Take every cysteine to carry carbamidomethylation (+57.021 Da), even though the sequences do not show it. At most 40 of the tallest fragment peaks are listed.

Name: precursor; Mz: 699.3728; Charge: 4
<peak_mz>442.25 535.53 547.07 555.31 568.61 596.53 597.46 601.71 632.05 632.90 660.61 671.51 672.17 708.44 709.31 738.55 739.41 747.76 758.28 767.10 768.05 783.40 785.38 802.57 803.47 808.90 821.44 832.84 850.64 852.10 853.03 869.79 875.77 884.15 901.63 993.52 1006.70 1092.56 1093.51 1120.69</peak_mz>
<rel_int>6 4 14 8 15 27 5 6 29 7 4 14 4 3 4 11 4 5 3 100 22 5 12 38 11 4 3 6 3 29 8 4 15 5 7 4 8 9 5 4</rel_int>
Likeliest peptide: AVEAAIDLPLVVAGCNNAEKDGDLLVK (almost certain)
Modified residues: only the fixed ones; Monoisotopic mass: 2793.4582 Da; Intensity explained: 77%; Protein's organism: Eubacterium limosum
Annotated peaks: 738.55 y13++, 767.10 y14++, 802.57 y15++, 852.10 y16++, 568.61 y16+++, 901.63 y17++, 1006.70 y19++, 671.51 y19+++, 1120.69 y21++, 785.38 y22+++, 875.77 y25+++, 442.25 b5, 555.31 b6, 783.40 b8, 993.52 b10, 1092.56 b11, 547.07 b11++, 596.53 b12++, 632.05 b13++, 660.61 b14++, 1093.51 b11 isotope

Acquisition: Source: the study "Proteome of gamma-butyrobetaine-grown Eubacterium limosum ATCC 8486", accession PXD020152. Sampled organism(s): Eubacterium limosum. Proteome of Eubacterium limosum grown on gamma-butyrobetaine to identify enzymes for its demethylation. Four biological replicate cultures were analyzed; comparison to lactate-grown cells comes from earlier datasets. Recorded for this sample: strain: ATCC 8486; genome: CP019962.1; material: cells; treatment: gamma-butyrobetaine as growth substrate; dose: 50 mM; medium: defined anaerobic low salt medium. Protease: trypsin. Data acquired on Orbitrap Fusion. Fragments were measured at unit resolution, so match them within 0.5 m/z.